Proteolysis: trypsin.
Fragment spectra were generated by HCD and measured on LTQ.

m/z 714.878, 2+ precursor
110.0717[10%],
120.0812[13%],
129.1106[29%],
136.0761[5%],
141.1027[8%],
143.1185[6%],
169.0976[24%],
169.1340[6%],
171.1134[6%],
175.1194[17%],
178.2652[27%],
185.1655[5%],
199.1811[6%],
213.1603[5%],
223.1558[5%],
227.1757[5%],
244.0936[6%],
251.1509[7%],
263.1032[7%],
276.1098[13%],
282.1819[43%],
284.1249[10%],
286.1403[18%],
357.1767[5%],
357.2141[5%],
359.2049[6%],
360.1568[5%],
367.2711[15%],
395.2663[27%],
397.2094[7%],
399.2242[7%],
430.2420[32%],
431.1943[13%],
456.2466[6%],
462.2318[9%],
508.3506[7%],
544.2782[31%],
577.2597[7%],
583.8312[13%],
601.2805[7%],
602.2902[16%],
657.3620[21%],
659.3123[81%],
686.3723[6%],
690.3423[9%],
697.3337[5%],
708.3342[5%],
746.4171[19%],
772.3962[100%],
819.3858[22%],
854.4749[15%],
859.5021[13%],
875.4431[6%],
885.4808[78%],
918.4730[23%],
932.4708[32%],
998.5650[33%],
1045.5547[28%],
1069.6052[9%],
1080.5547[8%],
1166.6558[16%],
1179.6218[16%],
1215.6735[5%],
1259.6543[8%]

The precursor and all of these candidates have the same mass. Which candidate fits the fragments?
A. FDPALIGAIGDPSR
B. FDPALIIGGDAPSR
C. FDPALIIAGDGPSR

B = FDPALIIGGDAPSR. Matching the b and y ions to the spectrum gives 13 for A, 16 for B and 14 for C.

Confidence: 99%
Peak identities: y1 +R at 175.12; y3 +PS at 359.20; y4 +A at 430.24; y6 +GD at 602.29; y7 +G at 659.31; y8 +I at 772.40; y9 +I at 885.48; y10 +L at 998.57; y11 +A at 1069.61; y12 +P at 1166.66; y12^2 at 583.83; b2 +FD at 263.10; b3 +P at 360.16; b4 +A at 431.19; b5 +L at 544.28; b6 +I at 657.36; int. PA-CO at 141.10; int. PA at 169.10; int. LI-CO at 199.18; int. LI at 227.18; int. GDA at 244.09; int. PAL at 282.18; int. DPA at 284.12; int. PALI at 395.27; int. DPAL at 397.21; int. PALII at 508.35; immonium F at 120.08
Likely interfering peptide: VADVLLELDGETR, 2+, precursor 715.38. Ions: b2 at 171.11; b3 at 286.14; y4 at 462.23; y5 at 577.26; y6 at 690.34; y7 at 819.39; y8 at 932.47; y9 at 1045.55; y11 at 1259.65